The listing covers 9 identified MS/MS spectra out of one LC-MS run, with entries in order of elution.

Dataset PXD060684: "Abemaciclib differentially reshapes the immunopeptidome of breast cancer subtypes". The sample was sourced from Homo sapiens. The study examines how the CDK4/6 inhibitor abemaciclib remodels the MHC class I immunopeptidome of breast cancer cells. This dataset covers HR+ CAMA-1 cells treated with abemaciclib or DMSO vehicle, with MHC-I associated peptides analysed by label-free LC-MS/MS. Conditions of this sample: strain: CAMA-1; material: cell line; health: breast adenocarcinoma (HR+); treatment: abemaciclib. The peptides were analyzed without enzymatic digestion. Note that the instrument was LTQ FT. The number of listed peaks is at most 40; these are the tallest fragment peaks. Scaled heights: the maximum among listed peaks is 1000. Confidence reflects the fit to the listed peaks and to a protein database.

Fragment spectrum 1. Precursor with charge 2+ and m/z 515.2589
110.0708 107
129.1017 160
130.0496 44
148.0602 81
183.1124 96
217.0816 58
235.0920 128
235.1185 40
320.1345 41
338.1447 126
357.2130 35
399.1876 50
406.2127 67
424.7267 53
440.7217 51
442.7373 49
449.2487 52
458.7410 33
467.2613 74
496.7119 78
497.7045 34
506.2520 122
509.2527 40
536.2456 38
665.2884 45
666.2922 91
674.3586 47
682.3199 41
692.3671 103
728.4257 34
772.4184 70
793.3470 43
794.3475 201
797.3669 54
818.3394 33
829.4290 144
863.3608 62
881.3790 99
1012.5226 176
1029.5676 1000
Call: AEHPQPHTL
Chance of being right: 99%
Mass error: -0.7 ppm
Species: Homo sapiens
Ions assigned: 467.2613 y4 | 692.3671 y6 | 829.4290 y7 | 338.1447 b3 | 797.3669 b7 | 399.1876 b7++ | 449.2487 y4-H2O | 674.3586 y6-H2O | 406.2127 y7-H2O++ | 320.1345 b3-H2O | 506.2520 parent-H2O++ | 110.0708 immonium H

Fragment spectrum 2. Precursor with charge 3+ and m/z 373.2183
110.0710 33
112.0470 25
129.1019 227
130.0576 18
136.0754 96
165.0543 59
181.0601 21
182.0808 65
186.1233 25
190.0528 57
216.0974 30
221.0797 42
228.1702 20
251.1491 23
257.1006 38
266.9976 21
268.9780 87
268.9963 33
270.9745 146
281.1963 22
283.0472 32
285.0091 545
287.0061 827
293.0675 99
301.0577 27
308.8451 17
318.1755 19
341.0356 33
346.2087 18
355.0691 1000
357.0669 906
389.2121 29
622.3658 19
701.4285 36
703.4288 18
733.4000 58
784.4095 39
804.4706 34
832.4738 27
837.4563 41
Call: [+42.0106]-M[+15.9949]VKLAKAGKN
Chance of being right: 90%
Mass error: +0.5 ppm
Species: Homo sapiens
Ions assigned: 318.1755 y3 | 389.2121 y4 | 701.4285 y7 | 190.0528 b1

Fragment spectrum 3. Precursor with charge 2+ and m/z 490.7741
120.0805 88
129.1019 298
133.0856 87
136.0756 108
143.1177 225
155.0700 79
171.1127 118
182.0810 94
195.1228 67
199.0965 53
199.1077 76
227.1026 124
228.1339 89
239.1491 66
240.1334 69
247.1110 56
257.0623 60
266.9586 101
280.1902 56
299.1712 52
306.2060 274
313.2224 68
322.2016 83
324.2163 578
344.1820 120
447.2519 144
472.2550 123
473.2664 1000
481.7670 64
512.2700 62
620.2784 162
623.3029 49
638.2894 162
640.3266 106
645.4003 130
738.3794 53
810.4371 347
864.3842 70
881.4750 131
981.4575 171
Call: VAGIQKTTY
Chance of being right: 99%
Mass error: -0.2 ppm
Species: Homo sapiens
Ions assigned: 182.0810 y1 | 512.2700 y4 | 640.3266 y5 | 810.4371 y7 | 881.4750 y8 | 171.1127 b2 | 228.1339 b3 | 623.3029 y5-NH3 | 143.1177 a2 | 481.7670 parent-H2O++ | 299.1712 int GIQ | 136.0756 immonium Y

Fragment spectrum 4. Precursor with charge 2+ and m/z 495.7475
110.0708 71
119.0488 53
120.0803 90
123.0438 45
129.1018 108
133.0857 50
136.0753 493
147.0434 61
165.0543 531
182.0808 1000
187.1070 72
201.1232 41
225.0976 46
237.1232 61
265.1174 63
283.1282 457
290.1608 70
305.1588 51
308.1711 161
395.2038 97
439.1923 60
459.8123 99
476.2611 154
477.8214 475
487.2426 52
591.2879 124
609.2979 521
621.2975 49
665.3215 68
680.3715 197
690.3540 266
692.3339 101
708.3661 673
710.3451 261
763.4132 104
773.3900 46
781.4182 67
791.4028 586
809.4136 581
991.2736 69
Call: GLHSVDVTY
Chance of being right: 99%
Mass error: -1.4 ppm
Species: Homo sapiens
Ions assigned: 182.0808 y1 | 283.1282 y2 | 308.1711 b3 | 395.2038 b4 | 609.2979 b6 | 708.3661 b7 | 809.4136 b8 | 265.1174 y2-H2O | 290.1608 b3-H2O | 476.2611 b5-H2O | 591.2879 b6-H2O | 690.3540 b7-H2O | 791.4028 b8-H2O | 680.3715 a7 | 781.4182 a8 | 187.1070 int SV | 201.1232 int VT | 225.0976 int HS | 439.1923 int HSVD | 110.0708 immonium H | 136.0753 immonium Y

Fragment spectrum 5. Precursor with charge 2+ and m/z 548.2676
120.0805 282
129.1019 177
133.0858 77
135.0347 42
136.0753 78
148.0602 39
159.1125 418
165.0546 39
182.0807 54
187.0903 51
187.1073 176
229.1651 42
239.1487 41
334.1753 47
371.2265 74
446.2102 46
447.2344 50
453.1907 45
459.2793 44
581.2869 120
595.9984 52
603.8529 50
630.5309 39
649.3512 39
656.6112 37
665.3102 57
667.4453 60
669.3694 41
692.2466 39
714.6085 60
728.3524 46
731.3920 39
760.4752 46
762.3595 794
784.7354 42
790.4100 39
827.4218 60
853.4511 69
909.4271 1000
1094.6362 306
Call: SVFPSMHKY
Chance of being right: 99%
Mass error: -1.1 ppm
Species: Homo sapiens
Ions assigned: 182.0807 y1 | 447.2344 y3 | 665.3102 y5 | 762.3595 y6 | 909.4271 y7 | 187.1073 b2 | 334.1753 b3 | 446.2102 y7-H2O++ | 159.1125 a2 | 453.1907 int PSMH | 581.2869 int PSMHK | 120.0805 immonium F | 136.0753 immonium Y

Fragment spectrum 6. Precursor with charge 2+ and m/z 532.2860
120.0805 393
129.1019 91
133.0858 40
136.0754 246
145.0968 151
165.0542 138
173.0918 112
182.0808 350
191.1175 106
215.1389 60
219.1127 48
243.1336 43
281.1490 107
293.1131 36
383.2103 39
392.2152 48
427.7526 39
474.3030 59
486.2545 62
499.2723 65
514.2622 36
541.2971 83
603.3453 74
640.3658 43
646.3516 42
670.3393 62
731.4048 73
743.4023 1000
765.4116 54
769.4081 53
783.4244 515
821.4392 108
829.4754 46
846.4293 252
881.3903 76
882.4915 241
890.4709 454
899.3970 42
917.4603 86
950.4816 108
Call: IEKDPSLVY
Chance of being right: 99%
Mass error: -2.1 ppm
Species: Homo sapiens
Ions assigned: 182.0808 y1 | 281.1490 y2 | 821.4392 y7 | 950.4816 y8 | 243.1336 b2 | 486.2545 b4 | 670.3393 b6 | 783.4244 b7 | 392.2152 b7++ | 882.4915 b8 | 765.4116 b7-H2O | 383.2103 b7-H2O++ | 215.1389 a2 | 136.0754 immonium Y
Another precursor seems to contribute: FADQEVRSL, charge 2, m/z 532.77; its peaks: 219.1127 b2 | 474.3030 y4 | 603.3453 y5 | 731.4048 y6 | 846.4293 y7

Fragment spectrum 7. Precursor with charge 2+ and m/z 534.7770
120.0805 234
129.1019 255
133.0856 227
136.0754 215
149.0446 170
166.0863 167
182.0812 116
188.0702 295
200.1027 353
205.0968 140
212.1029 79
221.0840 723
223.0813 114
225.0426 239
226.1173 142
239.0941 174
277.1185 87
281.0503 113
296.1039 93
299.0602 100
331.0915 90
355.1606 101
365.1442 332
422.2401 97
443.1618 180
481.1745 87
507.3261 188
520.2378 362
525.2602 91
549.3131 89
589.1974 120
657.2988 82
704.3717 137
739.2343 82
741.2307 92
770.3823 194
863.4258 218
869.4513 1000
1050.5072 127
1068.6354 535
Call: AQVIHPQEF
Chance of being right: 99%
Mass error: -0.5 ppm
Species: Homo sapiens
Ions assigned: 166.0863 y1 | 520.2378 y4 | 657.2988 y5 | 770.3823 y6 | 869.4513 y7 | 200.1027 b2 | 549.3131 b5 | 277.1185 y2-H2O | 355.1606 int PQE | 120.0805 immonium F

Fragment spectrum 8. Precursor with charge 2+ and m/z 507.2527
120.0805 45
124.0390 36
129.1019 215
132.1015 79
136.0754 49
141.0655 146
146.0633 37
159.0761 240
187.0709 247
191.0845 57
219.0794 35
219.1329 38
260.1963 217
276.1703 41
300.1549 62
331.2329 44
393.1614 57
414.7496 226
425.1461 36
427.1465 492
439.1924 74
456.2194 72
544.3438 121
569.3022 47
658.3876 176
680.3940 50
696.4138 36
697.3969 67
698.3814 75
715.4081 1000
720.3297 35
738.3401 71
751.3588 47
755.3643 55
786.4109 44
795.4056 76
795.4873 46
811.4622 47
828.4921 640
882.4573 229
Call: MSDTTFKAL
Chance of being right: 90%
Mass error: +0.9 ppm
Ions assigned: 132.1015 y1 | 331.2329 y3 | 680.3940 y6 | 882.4573 y8 | 219.0794 b2 | 191.0845 a2 | 120.0805 immonium F
Another precursor seems to contribute: GELGNGNIKL, charge 2, m/z 507.78; its peaks: 187.0709 b2 | 260.1963 y2 | 300.1549 b3 | 544.3438 y5 | 658.3876 y6 | 715.4081 y7 | 755.3643 b8 | 828.4921 y8

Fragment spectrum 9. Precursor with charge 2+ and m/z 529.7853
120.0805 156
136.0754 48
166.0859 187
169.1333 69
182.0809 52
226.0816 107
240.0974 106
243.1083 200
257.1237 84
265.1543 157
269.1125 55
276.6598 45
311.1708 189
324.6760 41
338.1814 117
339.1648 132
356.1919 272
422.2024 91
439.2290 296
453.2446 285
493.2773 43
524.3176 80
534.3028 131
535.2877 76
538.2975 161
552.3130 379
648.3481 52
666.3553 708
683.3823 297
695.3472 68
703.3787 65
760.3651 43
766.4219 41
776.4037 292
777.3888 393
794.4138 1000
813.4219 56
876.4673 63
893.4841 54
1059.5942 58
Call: QQVPVNQVF
Chance of being right: 99%
Mass error: +0.4 ppm
Species: Homo sapiens
Ions assigned: 166.0859 y1 | 265.1543 y2 | 703.3787 y6 | 257.1237 b2 | 356.1919 b3 | 453.2446 b4 | 552.3130 b5 | 666.3553 b6 | 794.4138 b7 | 893.4841 b8 | 240.0974 b2-NH3 | 338.1814 b3-H2O | 339.1648 b3-NH3 | 534.3028 b5-H2O | 535.2877 b5-NH3 | 648.3481 b6-H2O | 776.4037 b7-H2O | 777.3888 b7-NH3 | 524.3176 a5 | 766.4219 a7 | 243.1083 int NQ | 311.1708 int PVN | 439.2290 int PVNQ | 538.2975 int PVNQV | 120.0805 immonium F